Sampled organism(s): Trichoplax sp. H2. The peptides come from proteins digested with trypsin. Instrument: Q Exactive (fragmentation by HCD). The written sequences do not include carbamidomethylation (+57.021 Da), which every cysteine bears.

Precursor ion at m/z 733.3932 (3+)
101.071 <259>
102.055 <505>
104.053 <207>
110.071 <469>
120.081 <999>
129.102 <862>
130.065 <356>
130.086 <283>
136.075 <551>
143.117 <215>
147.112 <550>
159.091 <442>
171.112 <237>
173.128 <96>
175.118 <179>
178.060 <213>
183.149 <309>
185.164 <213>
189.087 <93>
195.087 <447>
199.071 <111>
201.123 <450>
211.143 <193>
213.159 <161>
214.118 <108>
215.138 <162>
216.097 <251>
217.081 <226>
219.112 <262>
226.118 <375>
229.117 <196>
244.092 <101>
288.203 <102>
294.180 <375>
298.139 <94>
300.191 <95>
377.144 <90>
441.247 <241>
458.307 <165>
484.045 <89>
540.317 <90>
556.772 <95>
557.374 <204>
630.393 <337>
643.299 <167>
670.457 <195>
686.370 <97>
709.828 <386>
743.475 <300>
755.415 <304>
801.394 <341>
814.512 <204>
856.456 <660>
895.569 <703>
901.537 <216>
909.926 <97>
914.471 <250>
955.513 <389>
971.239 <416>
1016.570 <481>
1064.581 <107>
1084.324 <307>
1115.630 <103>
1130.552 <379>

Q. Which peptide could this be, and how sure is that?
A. TDLKDIDISELVTSQVFFK
Posterior probability: 99%

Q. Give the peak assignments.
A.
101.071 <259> [imm(Q)]
102.055 <505> [imm(E)]
104.053 <207> [unassigned]
110.071 <469> [unassigned]
120.081 <999> [imm(F)]
129.102 <862> [y1-H2O]
130.065 <356> [unassigned]
130.086 <283> [y1-NH3]
136.075 <551> [unassigned]
143.117 <215> [unassigned]
147.112 <550> [y1]
159.091 <442> [unassigned]
171.112 <237> [unassigned]
173.128 <96> [unassigned]
175.118 <179> [unassigned]
178.060 <213> [unassigned]
183.149 <309> [unassigned]
185.164 <213> [unassigned]
189.087 <93> [a2]
195.087 <447> [unassigned]
199.071 <111> [b2-H2O]
201.123 <450> [unassigned]
211.143 <193> [unassigned]
213.159 <161> [unassigned]
214.118 <108> [unassigned]
215.138 <162> [unassigned]
216.097 <251> [unassigned]
217.081 <226> [b2]
219.112 <262> [unassigned]
226.118 <375> [unassigned]
229.117 <196> [unassigned]
244.092 <101> [unassigned]
288.203 <102> [unassigned]
294.180 <375> [y2]
298.139 <94> [unassigned]
300.191 <95> [unassigned]
377.144 <90> [unassigned]
441.247 <241> [y3]
458.307 <165> [unassigned]
484.045 <89> [unassigned]
540.317 <90> [y4]
556.772 <95> [b10-H2O++]
557.374 <204> [unassigned]
630.393 <337> [unassigned]
643.299 <167> [unassigned]
670.457 <195> [unassigned]
686.370 <97> [b6]
709.828 <386> [unassigned]
743.475 <300> [unassigned]
755.415 <304> [unassigned]
801.394 <341> [b7]
814.512 <204> [unassigned]
856.456 <660> [y7]
895.569 <703> [unassigned]
901.537 <216> [unassigned]
909.926 <97> [unassigned]
914.471 <250> [b8]
955.513 <389> [y8]
971.239 <416> [unassigned]
1016.570 <481> [unassigned]
1064.581 <107> [unassigned]
1084.324 <307> [unassigned]
1115.630 <103> [unassigned]
1130.552 <379> [b10]

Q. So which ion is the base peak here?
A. The ion at m/z 120.081 is imm(F), corresponding to the immonium ion of phenylalanine.

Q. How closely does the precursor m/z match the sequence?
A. m/z calculated: 733.3912. Resulting error: +2.7 ppm.

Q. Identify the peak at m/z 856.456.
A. Ion y7 is the peak at m/z 856.456: the last 7 residues (TSQVFFK), charge 1+.

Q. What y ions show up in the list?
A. y1, y2, y3, y4, y7 and y8.